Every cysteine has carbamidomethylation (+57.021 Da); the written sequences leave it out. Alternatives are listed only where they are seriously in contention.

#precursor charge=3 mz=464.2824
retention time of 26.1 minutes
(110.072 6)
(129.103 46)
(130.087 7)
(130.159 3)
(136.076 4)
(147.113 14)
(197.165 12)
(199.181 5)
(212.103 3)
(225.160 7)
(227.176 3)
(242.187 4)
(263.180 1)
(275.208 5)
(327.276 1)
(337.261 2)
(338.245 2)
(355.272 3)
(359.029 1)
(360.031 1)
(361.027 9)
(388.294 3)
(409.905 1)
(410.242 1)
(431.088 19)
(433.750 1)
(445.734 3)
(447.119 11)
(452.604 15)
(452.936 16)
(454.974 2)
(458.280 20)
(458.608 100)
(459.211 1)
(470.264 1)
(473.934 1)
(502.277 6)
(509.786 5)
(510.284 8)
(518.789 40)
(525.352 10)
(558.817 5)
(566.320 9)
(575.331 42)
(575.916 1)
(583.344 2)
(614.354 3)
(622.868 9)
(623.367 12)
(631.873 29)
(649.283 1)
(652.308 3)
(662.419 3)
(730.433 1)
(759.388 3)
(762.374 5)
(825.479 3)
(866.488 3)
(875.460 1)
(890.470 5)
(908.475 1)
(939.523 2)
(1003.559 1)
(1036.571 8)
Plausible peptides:
1) KILPNYHHLKK - confident, 99%
Elemental formula: C66H107N19O14; Calculated mass: 1389.8245 Da; Precursor mass error: +0.6 ppm; Explained intensity: 75%; Bonds covered: 9 of 10; From protein: Dynactin subunit 6 (DCTN6, O00399); Protein positions: 169-179; Species: Homo sapiens
Annotated peaks: {"110.072": "H immonium", "129.103": "y1-H2O", "130.087": "y1-NH3", "136.076": "Y immonium", "147.113": "y1", "199.181": "internal IL-CO", "212.103": "internal PN", "225.160": "b2-NH3", "227.176": "internal IL", "242.187": "b2", "263.180": "y4++", "275.208": "y2", "327.276": "a3", "337.261": "b3-H2O", "338.245": "b3-NH3", "355.272": "b3", "388.294": "y3", "433.750": "b7++", "458.280": "prec-H2O+++", "458.608": "prec-NH3+++", "470.264": "y7++", "502.277": "b8++", "518.789": "y8++", "525.352": "y4", "558.817": "b9++", "575.331": "y9++", "614.354": "b10-NH3++", "622.868": "b10++", "623.367": "y10-NH3++", "631.873": "y10++", "649.283": "internal PNYHH", "762.374": "internal PNYHHL", "825.479": "y6", "866.488": "b7", "939.523": "y7", "1003.559": "b8", "1036.571": "y8"}

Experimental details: Taxon: Homo sapiens. The data were collected using HCD fragmentation.